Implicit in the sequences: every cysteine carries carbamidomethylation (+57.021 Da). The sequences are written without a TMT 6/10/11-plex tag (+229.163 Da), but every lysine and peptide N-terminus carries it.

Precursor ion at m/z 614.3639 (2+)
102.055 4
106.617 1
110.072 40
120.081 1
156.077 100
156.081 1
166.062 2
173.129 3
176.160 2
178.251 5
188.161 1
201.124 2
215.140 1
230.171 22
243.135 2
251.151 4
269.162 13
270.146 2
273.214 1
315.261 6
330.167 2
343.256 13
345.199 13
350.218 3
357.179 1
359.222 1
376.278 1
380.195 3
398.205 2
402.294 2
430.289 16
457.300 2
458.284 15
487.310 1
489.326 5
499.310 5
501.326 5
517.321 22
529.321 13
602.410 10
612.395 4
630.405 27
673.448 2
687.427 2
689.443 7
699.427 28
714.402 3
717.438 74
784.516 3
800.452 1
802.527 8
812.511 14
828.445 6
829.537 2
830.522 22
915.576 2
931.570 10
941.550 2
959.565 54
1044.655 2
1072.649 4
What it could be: {"LSSLSIEIH": "secure"}
Formula: C52[13C]4H95N12[15N]O17; Calculated mass: 1226.7073 Da; Precursor error: +4.8 ppm; Backbone bonds with an ion: 8 of 8; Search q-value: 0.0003; From protein: Large ribosomal subunit protein bL9 (rplI, B8G0I9); Organism: Desulfitobacterium hafniense; Cleavage: one end was not made by the enzyme; Residues whose order the peaks leave open: none
Annotated peaks:
mz,ion
156.077,y1
269.162,y2
398.205,y3
343.256,b1
430.289,b2
517.321,b3
630.405,b4
717.438,b5
830.522,b6
959.565,b7
1072.649,b8
251.151,y2-H2O
380.195,y3-H2O
499.310,b3-H2O
612.395,b4-H2O
699.427,b5-H2O
812.511,b6-H2O
941.550,b7-H2O
315.261,a1
402.294,a2
489.326,a3
602.410,a4
689.443,a5
802.527,a6
931.570,a7
1044.655,a8
173.129,int(SL-CO)
201.124,int(SL)
215.140,int(IE-CO)
243.135,int(IE)
330.167,int(SIE)
102.055,imm. E
110.072,imm. H
230.171,cleaved tag

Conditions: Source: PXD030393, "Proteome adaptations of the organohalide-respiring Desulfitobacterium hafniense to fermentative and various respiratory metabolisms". Sampled organism(s): Desulfitobacterium hafniense DCB-2. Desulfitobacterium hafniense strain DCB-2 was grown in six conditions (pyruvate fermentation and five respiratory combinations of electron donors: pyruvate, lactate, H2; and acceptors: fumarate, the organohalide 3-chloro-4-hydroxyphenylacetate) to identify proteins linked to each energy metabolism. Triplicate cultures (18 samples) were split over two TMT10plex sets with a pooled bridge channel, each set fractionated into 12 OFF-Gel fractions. Sample conditions: strain: DCB-2; material: cells; extract: OFF-Gel peptide fraction; fraction: 05. Protease for the digest: trypsin. Instrument and fragmentation method: Orbitrap Fusion Lumos, HCD.